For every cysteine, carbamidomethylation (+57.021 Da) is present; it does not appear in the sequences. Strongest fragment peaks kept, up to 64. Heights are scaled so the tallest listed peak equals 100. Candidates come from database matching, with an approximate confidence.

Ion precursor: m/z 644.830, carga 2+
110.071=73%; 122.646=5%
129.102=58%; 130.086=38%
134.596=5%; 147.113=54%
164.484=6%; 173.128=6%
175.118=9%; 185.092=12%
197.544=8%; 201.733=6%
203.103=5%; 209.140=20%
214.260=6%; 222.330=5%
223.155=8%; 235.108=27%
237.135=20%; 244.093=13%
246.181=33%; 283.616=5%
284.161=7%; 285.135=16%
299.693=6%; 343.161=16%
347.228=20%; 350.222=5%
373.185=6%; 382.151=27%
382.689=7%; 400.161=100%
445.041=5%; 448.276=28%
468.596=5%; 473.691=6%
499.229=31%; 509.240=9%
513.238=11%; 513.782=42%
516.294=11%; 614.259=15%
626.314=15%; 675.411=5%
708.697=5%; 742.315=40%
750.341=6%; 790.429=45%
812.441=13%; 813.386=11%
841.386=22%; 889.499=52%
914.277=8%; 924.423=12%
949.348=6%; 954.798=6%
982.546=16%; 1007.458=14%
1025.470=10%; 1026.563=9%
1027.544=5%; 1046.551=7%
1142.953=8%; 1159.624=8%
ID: DFHVDQVTTVK
Confidence: 99%
Next best: none
Mods: none
Intensity explained: 77%
Measured neutral mass: 1287.645 Da
Order taken from the database: D1-F2
Assigned peaks: Imm-H 110.071, y1-H2O 129.102, y1-NH3 130.086, y1 147.113, int(TT-H2O) 185.092, int(TT) 203.103, int(HV-CO) 209.140, a2 235.108, int(HV) 237.135, int(DQ) 244.093, y2 246.181, int(FH) 285.135, int(VDQ) 343.161, y3 347.228, b3-H2O 382.151, b3 400.161, y4 448.276, b4 499.229, b9-H2O²⁺ 513.238, y9²⁺ 513.782, b5 614.259, b6 742.315, y7 790.429, a7 813.386, b7 841.386, y8 889.499, b8-H2O 924.423, b9-H2O 1025.470, y9 1026.563

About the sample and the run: Sample from Homo sapiens. Recorded for this sample: clinical group: histologically normal; time: adult; material: pancreas; extract: basic reversed-phase peptide fractionation; method: basic reversed-phase fractionation, LTQ Orbitrap Elite; fraction: 17. Fragmentation = HCD.